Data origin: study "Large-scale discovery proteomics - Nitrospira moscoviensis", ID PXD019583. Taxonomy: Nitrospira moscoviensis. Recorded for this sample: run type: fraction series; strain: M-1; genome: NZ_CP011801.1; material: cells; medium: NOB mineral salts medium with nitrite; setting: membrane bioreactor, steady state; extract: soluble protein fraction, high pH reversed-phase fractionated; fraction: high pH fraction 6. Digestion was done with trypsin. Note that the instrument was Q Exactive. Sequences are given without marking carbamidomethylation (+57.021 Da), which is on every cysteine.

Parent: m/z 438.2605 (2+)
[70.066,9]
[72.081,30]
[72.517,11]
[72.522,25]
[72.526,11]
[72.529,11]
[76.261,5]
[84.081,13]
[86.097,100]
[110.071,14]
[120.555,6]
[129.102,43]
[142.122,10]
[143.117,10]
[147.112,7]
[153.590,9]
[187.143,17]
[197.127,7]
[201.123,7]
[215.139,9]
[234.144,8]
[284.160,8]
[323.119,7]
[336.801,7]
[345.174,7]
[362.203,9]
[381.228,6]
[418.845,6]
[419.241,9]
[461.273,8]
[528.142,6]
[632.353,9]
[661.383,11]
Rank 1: LTSLVQSK, near certain, 99%
Modified residues: none
Molecular formula: C38H70N10O13
Explained intensity: 63%
Protein's organism: Nitrospira moscoviensis
Neutral mass: 874.506 Da
Stretches of unproven order: L1-T2, S3-L4
Assignments: 72.081 -> V immonium, 84.081 -> K-NH3 immonium, 86.097 -> L/I immonium, 129.102 -> y1-H2O, 147.112 -> y1, 187.143 -> a2, 197.127 -> b2-H2O, 201.123 -> SL internal, 215.139 -> b2, 234.144 -> y2, 284.160 -> b3-H2O, 345.174 -> y3-NH3, 362.203 -> y3, 461.273 -> y4, 661.383 -> y6